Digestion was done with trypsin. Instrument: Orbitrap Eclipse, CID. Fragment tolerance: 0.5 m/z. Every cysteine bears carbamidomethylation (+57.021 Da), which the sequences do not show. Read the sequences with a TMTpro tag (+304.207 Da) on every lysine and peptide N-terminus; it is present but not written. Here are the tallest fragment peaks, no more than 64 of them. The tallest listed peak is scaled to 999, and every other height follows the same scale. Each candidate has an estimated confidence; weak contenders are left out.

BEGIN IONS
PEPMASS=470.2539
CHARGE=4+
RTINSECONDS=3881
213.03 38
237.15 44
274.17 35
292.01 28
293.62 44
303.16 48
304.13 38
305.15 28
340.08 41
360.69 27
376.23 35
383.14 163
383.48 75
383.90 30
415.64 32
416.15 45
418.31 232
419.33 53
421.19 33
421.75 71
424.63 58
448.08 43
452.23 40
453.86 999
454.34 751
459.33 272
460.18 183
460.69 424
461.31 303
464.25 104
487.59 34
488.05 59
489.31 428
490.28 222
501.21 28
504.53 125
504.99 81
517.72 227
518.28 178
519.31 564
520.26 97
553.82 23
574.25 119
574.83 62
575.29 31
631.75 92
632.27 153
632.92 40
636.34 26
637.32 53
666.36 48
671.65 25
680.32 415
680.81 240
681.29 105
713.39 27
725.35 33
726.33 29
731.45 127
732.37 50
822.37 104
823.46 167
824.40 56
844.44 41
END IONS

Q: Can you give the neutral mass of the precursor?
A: From (m/z − 1.00728) × 4 we get 1876.986 Da.

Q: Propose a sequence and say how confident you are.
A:
1. LTPDIWQHHDVGR, probability 99%

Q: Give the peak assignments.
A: 360.69: y_6(2+), 517.72: y_8(2+), 574.25: y_9(2+), 632.27: y_10(2+), 680.32: y_11(2+), 453.86: y_11(3+), 418.31: b_1, 519.31: b_2, 731.45: b_4, 844.44: b_5, 713.39: b_4-18, 419.33: b_1 iso1, 520.26: b_2 iso1, 732.37: b_4 iso1

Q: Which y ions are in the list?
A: y6, y8, y9, y10 and y11.

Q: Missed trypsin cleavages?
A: None present.

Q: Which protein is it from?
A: DUF3109 family protein (KY5_4512c, A0A291QCL1), residues 108 to 120.

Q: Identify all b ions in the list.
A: b1, b2, b4 and b5.